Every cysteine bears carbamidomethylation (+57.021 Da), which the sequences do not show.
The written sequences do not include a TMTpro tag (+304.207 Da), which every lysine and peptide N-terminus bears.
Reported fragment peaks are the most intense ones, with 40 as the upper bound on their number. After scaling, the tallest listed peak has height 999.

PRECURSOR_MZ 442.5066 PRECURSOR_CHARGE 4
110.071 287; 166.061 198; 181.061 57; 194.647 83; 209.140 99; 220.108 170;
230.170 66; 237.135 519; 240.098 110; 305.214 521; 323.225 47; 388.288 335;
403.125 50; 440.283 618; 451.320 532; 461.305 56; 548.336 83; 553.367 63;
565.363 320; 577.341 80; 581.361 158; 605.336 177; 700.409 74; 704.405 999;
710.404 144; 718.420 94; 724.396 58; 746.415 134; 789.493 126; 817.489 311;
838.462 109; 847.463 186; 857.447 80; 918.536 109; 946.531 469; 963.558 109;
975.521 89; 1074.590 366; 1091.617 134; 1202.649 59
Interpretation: VHYLEQQNK
Confidence: 0.99
Elemental formula: C67[13C]14H129N17[15N]4O22; Theoretical neutral mass: 1765.9972 Da; Matched intensity: 51%; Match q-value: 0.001; Protein match: Neurofilament medium polypeptide (Nefm, P12839); Measured neutral mass: 1765.997 Da
Annotated peaks: y1 451.320, y2 565.363, b3 704.405, b4 817.489, b5 946.531, b6 1074.590, b7 1202.649, y2-NH3 548.336, a4 789.493, a5 918.536, imm(H) 110.071, cleaved tag 305.214

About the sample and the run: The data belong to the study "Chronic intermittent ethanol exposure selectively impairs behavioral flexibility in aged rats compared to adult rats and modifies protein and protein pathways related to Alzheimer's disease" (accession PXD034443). The sample was taken from Rattus norvegicus. Sample details: material: hippocampus; time: young adult (8 weeks old at start); tmt mix: ethanol gavage and water gavage rats; fraction: 7. Protein digestion was performed with trypsin. Recorded on Q Exactive HF.